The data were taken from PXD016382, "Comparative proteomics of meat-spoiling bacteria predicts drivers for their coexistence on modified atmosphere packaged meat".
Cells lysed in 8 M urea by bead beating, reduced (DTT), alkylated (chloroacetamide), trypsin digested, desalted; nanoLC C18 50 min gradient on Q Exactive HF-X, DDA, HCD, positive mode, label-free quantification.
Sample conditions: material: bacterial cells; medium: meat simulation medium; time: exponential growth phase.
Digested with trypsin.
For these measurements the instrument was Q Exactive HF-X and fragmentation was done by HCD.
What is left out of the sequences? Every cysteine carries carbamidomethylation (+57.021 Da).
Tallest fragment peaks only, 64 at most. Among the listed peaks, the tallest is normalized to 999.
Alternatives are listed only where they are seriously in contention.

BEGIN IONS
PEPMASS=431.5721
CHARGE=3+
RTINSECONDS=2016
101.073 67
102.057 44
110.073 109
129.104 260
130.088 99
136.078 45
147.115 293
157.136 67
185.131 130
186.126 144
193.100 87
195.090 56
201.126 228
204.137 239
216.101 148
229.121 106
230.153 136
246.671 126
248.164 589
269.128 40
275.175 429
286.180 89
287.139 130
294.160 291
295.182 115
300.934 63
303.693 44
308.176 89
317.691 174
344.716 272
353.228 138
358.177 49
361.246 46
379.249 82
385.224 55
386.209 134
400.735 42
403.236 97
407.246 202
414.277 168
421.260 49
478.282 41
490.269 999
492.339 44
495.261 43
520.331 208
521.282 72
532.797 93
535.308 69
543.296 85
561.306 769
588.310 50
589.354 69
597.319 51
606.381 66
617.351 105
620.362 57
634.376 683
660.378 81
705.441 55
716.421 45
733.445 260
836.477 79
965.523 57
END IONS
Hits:
- VEVETTRPFSK | 98%
Elemental formula: C57H93N15O19
Explained intensity: 24%
Cleavages seen: 6 of 10
Protein's organism: Carnobacterium maltaromaticum
Precursor neutral mass: 1291.694 Da
Annotation:
  147.115 y1
  634.376 y5
  317.691 y5++
  836.477 y7
  965.523 y8
  532.797 y9++
  597.319 y10++
  229.121 b2
  129.104 y1-H2O
  130.088 y1-NH3
  617.351 y5-NH3
  588.310 y10-H2O++
  521.282 b9-H2O++
  201.126 a2
  102.057 imm(E)
Another precursor seems to contribute: VGHIINVASQAGK, 3+, precursor 431.92. Ions: y2 204.137, y3 275.175, b3 294.160, y4 403.236, b4 407.246, y5 490.269, b5 520.331, y6 561.306, y7 660.378, b7 733.445